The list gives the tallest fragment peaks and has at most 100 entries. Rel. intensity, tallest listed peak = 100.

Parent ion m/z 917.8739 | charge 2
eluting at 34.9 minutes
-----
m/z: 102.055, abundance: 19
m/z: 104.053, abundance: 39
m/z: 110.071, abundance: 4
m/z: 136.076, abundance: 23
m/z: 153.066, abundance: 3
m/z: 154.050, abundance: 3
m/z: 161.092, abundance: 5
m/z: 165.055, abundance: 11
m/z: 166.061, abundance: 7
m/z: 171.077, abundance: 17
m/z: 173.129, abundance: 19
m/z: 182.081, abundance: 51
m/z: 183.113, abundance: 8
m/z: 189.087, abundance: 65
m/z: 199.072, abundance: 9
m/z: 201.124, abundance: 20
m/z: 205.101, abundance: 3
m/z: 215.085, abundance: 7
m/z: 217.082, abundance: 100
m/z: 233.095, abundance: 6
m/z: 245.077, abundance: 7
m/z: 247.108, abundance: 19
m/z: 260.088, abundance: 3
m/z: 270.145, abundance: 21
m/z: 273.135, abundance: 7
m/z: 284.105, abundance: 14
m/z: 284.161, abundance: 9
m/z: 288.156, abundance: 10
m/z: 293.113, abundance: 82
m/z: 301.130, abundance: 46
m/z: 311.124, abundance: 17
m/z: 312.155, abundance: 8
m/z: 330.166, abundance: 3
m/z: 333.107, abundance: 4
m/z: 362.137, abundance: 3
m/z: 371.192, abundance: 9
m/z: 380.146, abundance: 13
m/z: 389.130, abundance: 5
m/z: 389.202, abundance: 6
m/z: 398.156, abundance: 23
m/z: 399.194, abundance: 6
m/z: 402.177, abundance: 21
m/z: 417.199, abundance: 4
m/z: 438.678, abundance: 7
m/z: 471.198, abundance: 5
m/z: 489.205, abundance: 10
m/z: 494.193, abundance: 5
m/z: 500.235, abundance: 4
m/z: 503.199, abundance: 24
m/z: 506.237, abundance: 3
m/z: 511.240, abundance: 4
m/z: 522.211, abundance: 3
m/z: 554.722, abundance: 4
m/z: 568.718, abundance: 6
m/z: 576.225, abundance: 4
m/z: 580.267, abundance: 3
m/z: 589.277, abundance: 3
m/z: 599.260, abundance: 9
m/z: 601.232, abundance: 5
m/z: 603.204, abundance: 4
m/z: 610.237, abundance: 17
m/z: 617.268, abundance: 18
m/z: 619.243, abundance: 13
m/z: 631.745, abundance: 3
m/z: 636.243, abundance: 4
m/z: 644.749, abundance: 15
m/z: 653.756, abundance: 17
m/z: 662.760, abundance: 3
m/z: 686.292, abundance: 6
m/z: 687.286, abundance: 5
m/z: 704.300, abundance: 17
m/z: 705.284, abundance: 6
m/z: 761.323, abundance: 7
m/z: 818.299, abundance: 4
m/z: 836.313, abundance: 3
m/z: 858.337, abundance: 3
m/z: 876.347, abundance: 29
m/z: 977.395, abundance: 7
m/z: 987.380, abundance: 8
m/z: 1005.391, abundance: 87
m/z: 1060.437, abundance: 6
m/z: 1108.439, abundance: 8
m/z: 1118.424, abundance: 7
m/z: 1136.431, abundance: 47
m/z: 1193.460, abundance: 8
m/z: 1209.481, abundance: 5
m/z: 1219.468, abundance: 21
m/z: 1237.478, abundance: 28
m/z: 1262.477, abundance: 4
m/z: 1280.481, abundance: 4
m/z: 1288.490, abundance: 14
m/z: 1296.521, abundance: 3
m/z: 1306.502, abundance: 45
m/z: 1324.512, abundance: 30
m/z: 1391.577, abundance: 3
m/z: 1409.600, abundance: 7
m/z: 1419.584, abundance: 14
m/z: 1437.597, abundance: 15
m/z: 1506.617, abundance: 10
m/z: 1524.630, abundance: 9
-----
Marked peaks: y1 +Y 182.081, y2 +E 311.124, y3 +S 398.156, y4 +L 511.240, b2 +YH 301.130, b3 +T 402.177, b4 +S 489.205, b5 +Q 617.268, b6 +S 704.300, b7 +G 761.323, b8 +D 876.347, b8^2+ 438.678, b9 +E 1005.391, b9^2+ 503.199, b10 +M 1136.431, b10^2+ 568.718, b11 +T 1237.478, b11^2+ 619.243, b12 +S 1324.512, b12^2+ 662.760, b13 +L 1437.597, b14 +S 1524.630, y2-H2O 293.113, y3-H2O 380.146, y5-H2O 580.267, b4-H2O 471.198, b5-H2O 599.260, b6-H2O 686.292, b8-H2O 858.337, b9-H2O 987.380, b9-H2O^2+ 494.193, b10-H2O 1118.424, b11-H2O 1219.468, b11-H2O^2+ 610.237, b12-H2O 1306.502, b12-H2O^2+ 653.756, b13-H2O 1419.584, b14-H2O 1506.617, a2 273.135, a5 589.277, a9 977.395, a10 1108.439, a11 1209.481, a12 1296.521, a13 1409.600, internal-TS-CO 161.092, internal-TS-H2O 171.077, internal-SL-CO 173.129, internal-SL-H2O 183.113, internal-TS 189.087, internal-SE-H2O 199.072, internal-SL 201.124, internal-MT-CO 205.101, internal-MT-H2O 215.085, internal-SE 217.082, internal-MT 233.095, internal-DE 245.077, internal-SGD 260.088, internal-SLS-H2O 270.145, internal-SLS 288.156, internal-LSE-H2O 312.155, internal-LSE 330.166, internal-EMT 362.137, internal-SGDE 389.130, internal-TSLS 389.202, internal-SLSE 417.199, immonium E 102.055, immonium M 104.053, immonium H 110.071, immonium Y 136.076
Call: YHTSQSGDEMTSLSEY
Conf.: almost certain
Mods: none; Formula: C76H111N19O32S; Theoretical neutral mass: 1833.7363 Da; Precursor mass error: -1.7 ppm; Cleavages seen: 14 of 15; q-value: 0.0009; From protein: Heat shock protein HSP 90-beta (HSP90AB1, P08238); Organism: Homo sapiens; Neutral mass: 1833.733 Da

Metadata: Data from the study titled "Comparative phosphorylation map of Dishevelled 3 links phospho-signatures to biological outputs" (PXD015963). Sample from Homo sapiens. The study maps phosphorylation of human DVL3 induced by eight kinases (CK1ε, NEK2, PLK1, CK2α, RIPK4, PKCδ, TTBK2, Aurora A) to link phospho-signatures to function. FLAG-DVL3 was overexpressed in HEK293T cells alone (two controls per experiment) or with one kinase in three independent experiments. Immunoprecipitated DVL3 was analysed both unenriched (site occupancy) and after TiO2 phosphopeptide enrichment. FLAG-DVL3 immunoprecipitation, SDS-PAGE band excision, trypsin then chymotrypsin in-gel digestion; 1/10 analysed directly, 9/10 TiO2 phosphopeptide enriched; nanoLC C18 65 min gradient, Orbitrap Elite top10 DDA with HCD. Sample details: strain: HEK293T; material: cells, anti-FLAG immunoprecipitate (DVL3 gel band); genotype: FLAG-DVL3 overexpression; treatment: CK2α co-expression; extract: unenriched digest. Protein digestion was performed with trypsin. Setup: LTQ Orbitrap Elite, HCD.